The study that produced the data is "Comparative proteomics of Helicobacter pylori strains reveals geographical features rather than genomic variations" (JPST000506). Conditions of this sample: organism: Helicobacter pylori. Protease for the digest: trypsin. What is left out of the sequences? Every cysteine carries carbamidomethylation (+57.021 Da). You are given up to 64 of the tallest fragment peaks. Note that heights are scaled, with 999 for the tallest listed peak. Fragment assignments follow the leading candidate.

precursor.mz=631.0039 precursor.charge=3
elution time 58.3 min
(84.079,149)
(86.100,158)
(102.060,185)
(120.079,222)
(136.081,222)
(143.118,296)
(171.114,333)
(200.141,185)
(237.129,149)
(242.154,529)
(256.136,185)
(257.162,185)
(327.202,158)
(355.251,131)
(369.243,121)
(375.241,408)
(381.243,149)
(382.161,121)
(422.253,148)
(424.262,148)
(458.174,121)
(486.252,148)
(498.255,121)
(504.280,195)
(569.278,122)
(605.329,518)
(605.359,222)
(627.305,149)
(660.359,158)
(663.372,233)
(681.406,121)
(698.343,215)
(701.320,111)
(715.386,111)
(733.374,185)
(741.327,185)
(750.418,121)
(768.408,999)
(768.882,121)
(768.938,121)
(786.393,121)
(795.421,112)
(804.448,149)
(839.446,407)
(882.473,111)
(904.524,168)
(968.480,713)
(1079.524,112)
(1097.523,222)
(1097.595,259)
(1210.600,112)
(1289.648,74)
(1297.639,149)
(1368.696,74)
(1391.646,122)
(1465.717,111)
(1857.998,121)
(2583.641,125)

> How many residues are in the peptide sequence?
18 amino acid residues.

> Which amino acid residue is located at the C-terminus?
Residue: arginine (R).

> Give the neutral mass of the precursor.
Multiplying (m/z − 1.00728) by 3 gives a neutral mass of 1889.990 Da.

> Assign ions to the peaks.
| m/z | ion |
|---|---|
| 375.241 | y3 +TVR |
| 504.280 | y4 +E |
| 605.329 | y5 +T |
| 768.408 | y6 +Y |
| 839.446 | y7 +A |
| 968.480 | y8 +E |
| 1097.523 | y9 +E |
| 1210.600 | y10 +L |
| 1297.639 | y11 +S |
| 1368.696 | y12 +A |
| 1465.717 | y13 +P |
| 733.374 | y13++ |
| 768.882 | y14++ +A |
| 171.114 | b2 +AV |
| 242.154 | b3 +A |
| 681.406 | b8 |
| 257.162 | y2-NH3 |
| 1079.524 | y9-H2O |
| 663.372 | b8-H2O |
| 143.118 | a2 |
| 627.305 | int. PASLEE |

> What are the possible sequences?
AVALAPASLEEAYTETVR, 0.99